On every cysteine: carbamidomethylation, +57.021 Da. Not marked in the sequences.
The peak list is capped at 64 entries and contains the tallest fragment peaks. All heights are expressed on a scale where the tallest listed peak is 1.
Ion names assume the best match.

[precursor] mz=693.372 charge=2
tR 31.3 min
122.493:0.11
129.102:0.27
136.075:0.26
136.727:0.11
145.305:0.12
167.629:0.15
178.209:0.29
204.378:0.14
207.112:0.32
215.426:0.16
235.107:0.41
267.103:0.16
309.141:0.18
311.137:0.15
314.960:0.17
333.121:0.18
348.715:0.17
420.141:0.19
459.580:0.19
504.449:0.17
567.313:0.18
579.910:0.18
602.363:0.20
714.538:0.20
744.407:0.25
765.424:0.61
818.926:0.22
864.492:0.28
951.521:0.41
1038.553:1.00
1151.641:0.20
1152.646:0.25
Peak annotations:
y5: 602.363
y6: 765.424
y7: 864.492
y8: 951.521
y9: 1038.553
y10: 1151.641
b2: 235.107
y10-H2O^2: 567.313
a2: 207.112
Y immonium: 136.075
y10 M+1: 1152.646
Candidate: YAISSVYGLKER
Posterior probability: 99%
Runners-up: none found
Intensity explained: 52%; Backbone bonds with an ion: 6 of 11; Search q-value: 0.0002; Source protein: Beta-lactamase (Fjoh_1179, A5FKQ3); Position in protein: 75-86; Species: Flavobacterium johnsoniae; Stretches of unproven order: Y1-A2, G8-R12

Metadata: The sample was taken from Flavobacterium johnsoniae UW101. Sample details: strain: UW101; extract: SDS-PAGE gel bands, trypsin digest. The enzyme used for digestion was trypsin. MS used: Orbitrap Fusion Lumos.